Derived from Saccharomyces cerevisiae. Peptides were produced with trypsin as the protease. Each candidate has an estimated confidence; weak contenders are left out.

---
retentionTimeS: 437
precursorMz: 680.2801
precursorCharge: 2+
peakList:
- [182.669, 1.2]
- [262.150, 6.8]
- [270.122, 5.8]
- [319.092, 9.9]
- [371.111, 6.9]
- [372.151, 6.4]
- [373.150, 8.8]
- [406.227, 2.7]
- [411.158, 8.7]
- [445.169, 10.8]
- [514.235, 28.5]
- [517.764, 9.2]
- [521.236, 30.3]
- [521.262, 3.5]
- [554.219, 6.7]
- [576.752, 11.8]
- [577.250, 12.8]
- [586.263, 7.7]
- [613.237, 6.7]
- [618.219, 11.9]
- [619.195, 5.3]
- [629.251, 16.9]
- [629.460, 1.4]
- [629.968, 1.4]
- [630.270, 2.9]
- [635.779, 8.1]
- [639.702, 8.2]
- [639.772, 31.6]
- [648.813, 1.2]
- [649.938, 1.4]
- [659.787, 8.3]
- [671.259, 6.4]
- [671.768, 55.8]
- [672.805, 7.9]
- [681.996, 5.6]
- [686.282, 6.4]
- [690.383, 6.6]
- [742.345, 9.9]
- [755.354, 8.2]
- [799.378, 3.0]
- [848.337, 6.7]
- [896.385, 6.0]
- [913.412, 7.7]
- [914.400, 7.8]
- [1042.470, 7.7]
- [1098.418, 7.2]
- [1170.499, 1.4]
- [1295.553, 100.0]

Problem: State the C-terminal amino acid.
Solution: Arginine (R).

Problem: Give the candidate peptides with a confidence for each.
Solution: [Acetyl]-M[Oxidation]EQNGLDHDSR, 99%

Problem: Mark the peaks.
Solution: parent-NH3++ (671.77); y9++ (521.24); y4 (514.24); y10-NH3++ (577.25); b5 (618.22); y10-H2O++ (576.75); b2 (319.09); y6 (742.35); y8 (913.41); b9 (1098.42); y2 (262.15); b5-CH4SO (554.22); internal-EQN (372.15); y8-NH3 (896.39); y7 (799.38); y10 (1170.50)

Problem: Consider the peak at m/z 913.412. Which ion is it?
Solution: m/z 913.412 corresponds to y8, i.e. the last 8 residues (NGLDHDSR), charge 1+.

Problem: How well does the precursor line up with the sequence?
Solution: m/z calculated: 680.2833. Resulting error: -4.7 ppm.

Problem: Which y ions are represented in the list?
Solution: y2, y4, y6, y7, y8, y9 and y10.